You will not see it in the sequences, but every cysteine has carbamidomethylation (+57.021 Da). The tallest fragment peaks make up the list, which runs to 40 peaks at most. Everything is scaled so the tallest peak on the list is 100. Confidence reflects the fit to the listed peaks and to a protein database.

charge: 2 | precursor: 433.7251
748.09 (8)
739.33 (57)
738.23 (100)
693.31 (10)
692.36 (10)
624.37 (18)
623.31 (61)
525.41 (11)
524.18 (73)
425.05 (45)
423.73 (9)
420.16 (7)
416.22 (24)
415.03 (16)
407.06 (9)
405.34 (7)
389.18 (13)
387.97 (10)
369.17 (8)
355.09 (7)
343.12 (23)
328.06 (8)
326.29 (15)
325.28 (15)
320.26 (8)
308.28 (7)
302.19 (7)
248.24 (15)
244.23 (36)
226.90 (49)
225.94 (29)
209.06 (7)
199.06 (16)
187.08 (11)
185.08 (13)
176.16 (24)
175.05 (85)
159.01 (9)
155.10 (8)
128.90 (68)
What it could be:
  KDVSFDR, probability 98%
Mods: none | Molecular formula: C37H59N11O13 | Calculated mass: 865.4294 Da | Intensity explained: 54% | Backbone bonds with an ion: 4 of 6 | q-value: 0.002 | Source protein: Large ribosomal subunit protein uL18 (rplR, P0C020) | Position in protein: 88-94 | Protein's organism: Escherichia coli | Precursor neutral mass: 865.436 Da
Labelled peaks: 175.05 -> y1; 244.23 -> b2; 343.12 -> b3; 420.16 -> y3-NH3; 425.05 -> p-H2O++; 524.18 -> y4; 623.31 -> y5; 624.37 -> y5 isotope; 692.36 -> b6; 738.23 -> y6; 739.33 -> y6 isotope

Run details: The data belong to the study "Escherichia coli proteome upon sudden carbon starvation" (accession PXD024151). The sample material stems from Escherichia coli. Recorded for this sample: material: cells. Digestion protease: trypsin. Data were collected with CID fragmentation on LTQ Orbitrap Elite. Fragments were measured at unit resolution, so match them within 0.5 m/z.